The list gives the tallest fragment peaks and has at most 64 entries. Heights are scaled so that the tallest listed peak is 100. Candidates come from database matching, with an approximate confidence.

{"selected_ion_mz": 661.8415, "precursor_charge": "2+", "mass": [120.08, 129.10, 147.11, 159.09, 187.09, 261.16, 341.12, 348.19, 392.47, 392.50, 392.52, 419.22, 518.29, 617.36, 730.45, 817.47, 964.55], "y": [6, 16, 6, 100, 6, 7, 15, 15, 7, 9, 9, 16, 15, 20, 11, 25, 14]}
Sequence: GDWFSIVVASNK
Match confidence: almost certain, 99%
Molecular formula: C61H91N15O18
Theoretical neutral mass: 1321.6667 Da
Share of listed intensity explained: 89%
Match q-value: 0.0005
Neutral mass: 1321.668 Da
Specificity: one end was not made by the enzyme
Peak labels: 147.11 = y1 +K; 261.16 = y2 +N; 348.19 = y3 +S; 419.22 = y4 +A; 518.29 = y5 +V; 617.36 = y6 +V; 730.45 = y7 +I; 817.47 = y8 +S; 964.55 = y9 +F; 129.10 = y1-18; 341.12 = b3-18; 120.08 = imm. F; 159.09 = imm. W

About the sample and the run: The sample analysed here came from Rattus norvegicus. Recorded for this sample: method: nanoLC-MS/MS, data-dependent acquisition, label-free. Enzymatic digestion was performed using trypsin.